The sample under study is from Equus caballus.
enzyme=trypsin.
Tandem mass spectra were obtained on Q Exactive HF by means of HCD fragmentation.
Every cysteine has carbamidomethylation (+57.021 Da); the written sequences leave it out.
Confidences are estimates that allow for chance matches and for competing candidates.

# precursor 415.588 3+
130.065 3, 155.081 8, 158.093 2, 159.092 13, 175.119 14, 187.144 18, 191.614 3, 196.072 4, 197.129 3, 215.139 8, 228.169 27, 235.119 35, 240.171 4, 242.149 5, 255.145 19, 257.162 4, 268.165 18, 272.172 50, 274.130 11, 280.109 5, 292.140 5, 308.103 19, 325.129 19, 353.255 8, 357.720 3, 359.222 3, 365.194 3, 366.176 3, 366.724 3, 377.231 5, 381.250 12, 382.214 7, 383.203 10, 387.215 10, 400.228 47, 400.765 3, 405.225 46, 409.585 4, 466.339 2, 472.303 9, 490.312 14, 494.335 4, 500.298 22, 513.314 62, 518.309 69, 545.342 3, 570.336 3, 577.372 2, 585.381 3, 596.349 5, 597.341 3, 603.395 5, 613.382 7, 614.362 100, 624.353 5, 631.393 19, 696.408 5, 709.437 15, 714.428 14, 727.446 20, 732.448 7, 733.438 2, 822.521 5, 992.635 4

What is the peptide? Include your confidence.
1. HPGLILTLQPR (0.99)

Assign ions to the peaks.
614.362 → y5
518.309 → b5
513.314 → y4
272.172 → y2
400.228 → y3
405.225 → b4
235.119 → b2
500.298 → b5-H2O
727.446 → y6
255.145 → y2-NH3
631.393 → b6
268.165 → internal-PGL
187.144 → internal-LT-CO
709.437 → y6-H2O
490.312 → a5
175.119 → y1
714.428 → b7-H2O
381.250 → internal-PGLI
274.130 → b3-H2O
383.203 → y3-NH3
387.215 → b4-H2O
155.081 → internal-PG
215.139 → internal-LT
613.382 → b6-H2O
242.149 → internal-LQ
377.231 → a4
596.349 → y5-H2O
822.521 → y7-H2O
603.395 → a6
292.140 → b3
409.585 → precursor-H2O+++
494.335 → internal-PGLIL
257.162 → y4++
992.635 → y9-H2O
197.129 → internal-LT-H2O
357.720 → b7-H2O++
597.341 → y5-NH3
545.342 → y10-H2O++
366.724 → b7++
158.093 → y1-NH3

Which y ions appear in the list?
y1, y2, y3, y4, y5 and y6.